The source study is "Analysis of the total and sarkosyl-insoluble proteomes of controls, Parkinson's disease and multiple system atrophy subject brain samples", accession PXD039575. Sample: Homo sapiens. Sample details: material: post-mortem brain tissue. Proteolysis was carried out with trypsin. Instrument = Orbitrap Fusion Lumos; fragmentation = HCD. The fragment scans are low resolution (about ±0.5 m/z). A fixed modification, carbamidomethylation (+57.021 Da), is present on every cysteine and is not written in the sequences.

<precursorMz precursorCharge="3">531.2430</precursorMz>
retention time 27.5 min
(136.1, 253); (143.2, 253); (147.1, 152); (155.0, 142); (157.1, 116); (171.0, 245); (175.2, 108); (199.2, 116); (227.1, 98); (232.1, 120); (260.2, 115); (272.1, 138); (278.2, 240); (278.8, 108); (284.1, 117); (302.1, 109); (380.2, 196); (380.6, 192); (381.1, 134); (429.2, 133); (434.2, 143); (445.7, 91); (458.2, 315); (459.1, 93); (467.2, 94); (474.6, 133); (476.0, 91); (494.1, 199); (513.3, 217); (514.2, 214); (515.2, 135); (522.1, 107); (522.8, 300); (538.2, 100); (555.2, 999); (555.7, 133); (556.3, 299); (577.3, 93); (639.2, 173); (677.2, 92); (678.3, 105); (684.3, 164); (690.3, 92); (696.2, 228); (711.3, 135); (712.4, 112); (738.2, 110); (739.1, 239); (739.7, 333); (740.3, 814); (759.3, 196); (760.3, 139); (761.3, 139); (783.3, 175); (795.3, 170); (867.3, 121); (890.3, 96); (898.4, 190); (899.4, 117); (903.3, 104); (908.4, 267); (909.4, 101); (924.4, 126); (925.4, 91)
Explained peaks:
171.0 b2
175.2 y1
232.1 y2
458.2 y4
459.1 y4 M+1
555.2 y5
684.3 y6
711.3 y12 2+
739.7 y13 2+
783.3 y7
890.3 b8-H2O
898.4 y8
899.4 y8 M+1
908.4 b8
909.4 b8 M+1
What it could be:
1. IGPECHDVQ[Deamidated]PPEGR (firm, 99%)
Molecular formula: C66H102N20O24S
Calculated monoisotopic mass: 1590.7097 Da
Mass error: -1.6 ppm
Bonds covered: 9 of 13
Protein: Pleckstrin homology domain-containing family B member 1 (PLEKHB1, Q9UF11)
Precursor neutral mass: 1590.707 Da
Order not shown by the fragments: P3-H6, P11-E12